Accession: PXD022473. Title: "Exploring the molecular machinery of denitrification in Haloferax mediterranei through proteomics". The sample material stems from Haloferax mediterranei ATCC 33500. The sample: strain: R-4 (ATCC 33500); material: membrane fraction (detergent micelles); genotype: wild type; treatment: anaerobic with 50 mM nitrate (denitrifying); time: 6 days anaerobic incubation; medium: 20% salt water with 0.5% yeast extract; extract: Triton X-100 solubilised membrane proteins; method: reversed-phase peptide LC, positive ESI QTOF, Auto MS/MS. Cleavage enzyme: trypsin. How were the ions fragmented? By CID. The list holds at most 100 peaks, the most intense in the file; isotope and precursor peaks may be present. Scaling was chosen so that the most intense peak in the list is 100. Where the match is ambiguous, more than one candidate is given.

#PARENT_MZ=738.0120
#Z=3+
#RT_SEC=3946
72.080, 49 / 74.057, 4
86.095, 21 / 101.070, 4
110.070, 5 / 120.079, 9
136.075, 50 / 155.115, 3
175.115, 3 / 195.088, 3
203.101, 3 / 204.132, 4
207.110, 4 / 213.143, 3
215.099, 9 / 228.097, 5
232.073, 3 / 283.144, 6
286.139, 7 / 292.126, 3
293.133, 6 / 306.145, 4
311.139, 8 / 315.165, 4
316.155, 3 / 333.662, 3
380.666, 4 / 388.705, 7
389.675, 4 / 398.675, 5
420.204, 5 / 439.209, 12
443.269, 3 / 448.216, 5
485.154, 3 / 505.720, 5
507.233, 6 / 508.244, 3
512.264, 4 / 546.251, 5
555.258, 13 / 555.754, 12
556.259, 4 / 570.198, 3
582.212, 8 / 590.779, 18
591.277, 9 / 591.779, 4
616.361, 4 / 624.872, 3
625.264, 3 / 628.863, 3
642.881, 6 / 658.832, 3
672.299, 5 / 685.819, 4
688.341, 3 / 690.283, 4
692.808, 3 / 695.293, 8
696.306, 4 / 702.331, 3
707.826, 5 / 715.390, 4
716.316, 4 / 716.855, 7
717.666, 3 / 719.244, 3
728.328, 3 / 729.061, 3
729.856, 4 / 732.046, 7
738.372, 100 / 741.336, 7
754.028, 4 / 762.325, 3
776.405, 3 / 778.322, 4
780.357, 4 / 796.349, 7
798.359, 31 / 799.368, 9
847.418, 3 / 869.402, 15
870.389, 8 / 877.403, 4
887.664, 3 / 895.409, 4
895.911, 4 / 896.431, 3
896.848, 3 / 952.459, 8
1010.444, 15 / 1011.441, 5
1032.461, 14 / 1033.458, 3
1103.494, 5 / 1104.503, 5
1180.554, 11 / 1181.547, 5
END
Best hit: HADEEITVDVAYAGSFSDSAK [99%]
Mods: none
Chemical formula: C95H142N24O37
Calculated monoisotopic mass: 2210.9968 Da
Precursor mass error: +7.9 ppm
Explained intensity: 54%
Bond coverage: 12 of 20
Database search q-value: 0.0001
Observed mass: 2211.014 Da
Residues whose order the peaks leave open: H1-E5, S15-F16, D18-K21
Fragment assignments: y4 (420.204); y5 (507.233); y7 (741.336); y8 (798.359); y9 (869.402); y10 (1032.461); y11 (1103.494); b5 (582.212); b6 (695.293); b7 (796.349); b7++ (398.675); b8 (895.409); b8++ (448.216); b9 (1010.444); b9++ (505.720); b10++ (555.258); b11 (1180.554); b11++ (590.779); b12++ (672.299); b13++ (707.826); y8-H2O (780.357); b7-H2O (778.322); b7-H2O++ (389.675); b8-H2O (877.403); b8-H2O++ (439.209); b10-H2O++ (546.251); internal DVA (286.139); internal YAG (292.126); internal AYA (306.145); immonium V (72.080); immonium L/I (86.095); immonium H (110.070); immonium F (120.079); immonium Y (136.075); b11++ iso1 (591.277); b11++ iso2 (591.779); y8 iso1 (799.368); b9 iso1 (1011.441); y10 iso1 (1033.458); y11 iso1 (1104.503)